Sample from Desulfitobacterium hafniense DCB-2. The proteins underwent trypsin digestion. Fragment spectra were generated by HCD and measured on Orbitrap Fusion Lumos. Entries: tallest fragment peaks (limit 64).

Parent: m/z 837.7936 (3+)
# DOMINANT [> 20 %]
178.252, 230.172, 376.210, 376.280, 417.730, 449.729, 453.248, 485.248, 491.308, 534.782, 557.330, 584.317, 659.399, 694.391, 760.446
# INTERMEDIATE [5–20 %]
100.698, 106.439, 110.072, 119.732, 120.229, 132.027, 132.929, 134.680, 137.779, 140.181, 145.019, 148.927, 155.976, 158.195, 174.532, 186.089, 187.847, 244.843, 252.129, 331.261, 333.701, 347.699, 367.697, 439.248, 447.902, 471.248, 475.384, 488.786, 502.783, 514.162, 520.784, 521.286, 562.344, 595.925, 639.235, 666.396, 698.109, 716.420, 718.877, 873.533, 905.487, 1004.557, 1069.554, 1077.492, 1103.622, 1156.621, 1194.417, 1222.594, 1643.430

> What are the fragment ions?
{"376.280": "y1 +K(+229.16)", "491.308": "y2 +D", "562.344": "y3 +A", "659.399": "y4 +P", "760.446": "y5 +T", "873.533": "y6 +L", "557.330": "b3 +(+229.16)-VNN", "694.391": "b4 +H", "347.699": "b4^2", "376.210": "b5^2 +G", "449.729": "b6^2 +M(+15.99)", "485.248": "b7^2 +A", "534.782": "b8^2 +V", "584.317": "b9^2 +V", "367.697": "b5-NH3^2", "905.487": "b7-CH4SO", "1004.557": "b8-CH4SO", "1103.622": "b9-CH4SO", "666.396": "a4", "186.089": "internal-GQ", "110.072": "imm. H", "230.172": "intact tag"}

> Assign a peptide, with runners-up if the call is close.
1. (+229.16)-VNNHGM(+15.99)AVVGQTANLTPADK(+229.16) (99%)

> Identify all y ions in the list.
y1, y2, y3, y4, y5 and y6.

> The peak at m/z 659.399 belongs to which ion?
m/z 659.399 is labelled y4, which refers to the last 4 residues (PADK), charge 1+.